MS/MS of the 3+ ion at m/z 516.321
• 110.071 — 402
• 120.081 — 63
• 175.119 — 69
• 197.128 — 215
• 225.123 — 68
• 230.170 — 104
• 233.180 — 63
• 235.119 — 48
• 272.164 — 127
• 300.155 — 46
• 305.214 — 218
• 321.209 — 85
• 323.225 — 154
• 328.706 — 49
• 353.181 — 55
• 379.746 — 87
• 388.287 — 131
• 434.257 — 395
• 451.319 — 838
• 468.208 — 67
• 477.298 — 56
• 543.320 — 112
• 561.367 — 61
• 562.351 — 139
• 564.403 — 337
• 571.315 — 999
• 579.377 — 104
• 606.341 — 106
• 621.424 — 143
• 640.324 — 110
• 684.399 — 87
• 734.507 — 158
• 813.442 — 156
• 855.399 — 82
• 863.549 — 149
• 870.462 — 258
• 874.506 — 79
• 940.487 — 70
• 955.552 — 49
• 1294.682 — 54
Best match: [TMTpro]-EHIEGLLK[TMTpro]
Confidence: 99%
Other candidates: none in contention
Elemental formula: C58[13C]14H121N13[15N]4O19
Share of listed intensity explained: 63%
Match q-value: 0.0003
From protein: Sestrin-1 (Sesn1, P58006)
Position in protein: 181-188
Neutral mass: 1545.941 Da
Peak assignments:
y1	451.319
y2	564.403
y4	734.507
y5	863.549
b1	434.257
b2	571.315
b3	684.399
b4	813.442
b5	870.462
a2	543.320
int. IEG	300.155
Imm-H	110.071
tag ion	305.214

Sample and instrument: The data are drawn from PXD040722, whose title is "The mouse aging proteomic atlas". The sample analysed here came from Mus musculus. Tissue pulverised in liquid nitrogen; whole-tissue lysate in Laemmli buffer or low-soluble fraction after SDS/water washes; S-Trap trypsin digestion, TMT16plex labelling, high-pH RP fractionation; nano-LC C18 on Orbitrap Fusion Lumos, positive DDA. Sample conditions: strain: C57BL/6J; genotype: wild type; mixed in run: ages 6, 15, 24 and 30 months. The digestion used trypsin. MS/MS acquired on Orbitrap Fusion Lumos.